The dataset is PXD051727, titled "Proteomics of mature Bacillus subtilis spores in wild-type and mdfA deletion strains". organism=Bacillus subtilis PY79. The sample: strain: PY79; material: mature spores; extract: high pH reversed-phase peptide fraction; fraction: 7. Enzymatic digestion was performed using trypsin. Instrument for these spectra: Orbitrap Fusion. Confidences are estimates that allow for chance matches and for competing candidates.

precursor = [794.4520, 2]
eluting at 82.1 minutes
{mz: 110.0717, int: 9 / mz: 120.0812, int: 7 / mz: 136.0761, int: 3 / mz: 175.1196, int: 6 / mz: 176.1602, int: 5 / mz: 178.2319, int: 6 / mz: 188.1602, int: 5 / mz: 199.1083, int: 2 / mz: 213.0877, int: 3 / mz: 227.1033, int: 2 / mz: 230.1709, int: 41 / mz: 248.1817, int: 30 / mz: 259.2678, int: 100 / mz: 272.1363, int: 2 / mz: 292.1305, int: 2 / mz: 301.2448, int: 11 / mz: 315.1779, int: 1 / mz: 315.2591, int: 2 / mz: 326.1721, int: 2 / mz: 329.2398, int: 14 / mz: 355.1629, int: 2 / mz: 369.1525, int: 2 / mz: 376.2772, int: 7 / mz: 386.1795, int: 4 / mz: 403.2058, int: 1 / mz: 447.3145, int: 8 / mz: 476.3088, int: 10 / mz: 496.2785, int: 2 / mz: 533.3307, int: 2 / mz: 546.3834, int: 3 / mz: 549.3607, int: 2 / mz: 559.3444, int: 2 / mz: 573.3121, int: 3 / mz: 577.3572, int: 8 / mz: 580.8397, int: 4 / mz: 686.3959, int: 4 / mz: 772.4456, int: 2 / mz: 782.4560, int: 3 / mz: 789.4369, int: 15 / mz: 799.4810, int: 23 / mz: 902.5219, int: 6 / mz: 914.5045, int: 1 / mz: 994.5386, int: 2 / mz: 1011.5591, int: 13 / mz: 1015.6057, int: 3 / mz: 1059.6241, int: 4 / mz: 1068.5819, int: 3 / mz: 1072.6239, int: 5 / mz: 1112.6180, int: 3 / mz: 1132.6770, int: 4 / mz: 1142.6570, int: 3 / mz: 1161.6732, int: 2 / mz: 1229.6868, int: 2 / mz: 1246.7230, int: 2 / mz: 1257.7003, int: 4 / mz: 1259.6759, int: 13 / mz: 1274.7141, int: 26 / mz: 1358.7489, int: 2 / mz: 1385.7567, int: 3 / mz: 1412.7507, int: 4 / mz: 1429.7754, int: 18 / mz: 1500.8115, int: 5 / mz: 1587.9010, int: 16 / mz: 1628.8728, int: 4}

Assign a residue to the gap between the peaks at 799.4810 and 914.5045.
Peak-to-peak difference 115.0235; matches aspartate (D), residue mass 115.0269.

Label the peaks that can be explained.
175.1196 is y1 | 403.2058 is y3 | 573.3121 is y5 | 686.3959 is y6 | 799.4810 is y7 | 914.5045 is y8 | 1011.5591 is y9 | 1112.6180 is y10 | 1259.6759 is y11 | 329.2398 is b1 | 476.3088 is b2 | 577.3572 is b3 | 789.4369 is b5 | 902.5219 is b6 | 1015.6057 is b7 | 1072.6239 is b8 | 272.1363 is y2-NH3 | 386.1795 is y3-NH3 | 782.4560 is y7-NH3 | 994.5386 is y9-NH3 | 559.3444 is b3-H2O | 301.2448 is a1 | 549.3607 is a3 | 1587.9010 is prec | 326.1721 is internal PDI | 496.2785 is internal PDILG | 120.0812 is imm(F) | 230.1709 is tag ion

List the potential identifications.
(+229.16)-VFTPDILGINNR
Confidence: 0.90

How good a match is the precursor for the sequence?
The mass error is -5.6 ppm, as the calculated m/z is 794.4564.